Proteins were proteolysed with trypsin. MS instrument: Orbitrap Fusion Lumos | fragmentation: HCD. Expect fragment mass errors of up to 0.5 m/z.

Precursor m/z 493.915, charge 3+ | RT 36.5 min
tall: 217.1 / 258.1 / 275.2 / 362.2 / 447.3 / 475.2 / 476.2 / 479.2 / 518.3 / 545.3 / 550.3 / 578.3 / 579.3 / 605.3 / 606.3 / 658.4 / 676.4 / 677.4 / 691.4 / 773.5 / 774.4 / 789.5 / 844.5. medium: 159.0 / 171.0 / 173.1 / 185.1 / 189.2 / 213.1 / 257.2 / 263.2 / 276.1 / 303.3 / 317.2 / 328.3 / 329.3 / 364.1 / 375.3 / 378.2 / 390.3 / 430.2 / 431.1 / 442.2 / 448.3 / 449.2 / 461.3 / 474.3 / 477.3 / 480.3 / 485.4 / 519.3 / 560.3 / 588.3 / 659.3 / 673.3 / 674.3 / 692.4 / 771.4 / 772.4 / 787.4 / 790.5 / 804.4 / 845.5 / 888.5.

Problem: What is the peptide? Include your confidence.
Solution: TDFDVILASAGDQK
P(correct): 0.99

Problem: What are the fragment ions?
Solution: y6 = 605.3 | y7 = 676.4 | b5 = 578.3 | b4 = 479.2 | y4 = 447.3 | y8 = 789.5 | y5 = 518.3 | b6 = 691.4 | y6 isotope = 606.3 | y7 isotope = 677.4 | y2-NH3 = 258.1 | y2 = 275.2 | b2 = 217.1 | b5 isotope = 579.3 | b5-H2O = 560.3 | b6 isotope = 692.4 | y8 isotope = 790.5 | y4 isotope = 448.3 | y2-H2O = 257.2 | a2 = 189.2 | y6-NH3 = 588.3 | b3 = 364.1 | y3 = 390.3 | b4 isotope = 480.3 | y5 isotope = 519.3 | b7 = 804.4 | y6^2 = 303.3

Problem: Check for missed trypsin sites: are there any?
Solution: None were missed.

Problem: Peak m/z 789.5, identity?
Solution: The peak at m/z 789.5 belongs to y8, i.e. the last 8 residues (LASAGDQK), charge 1+.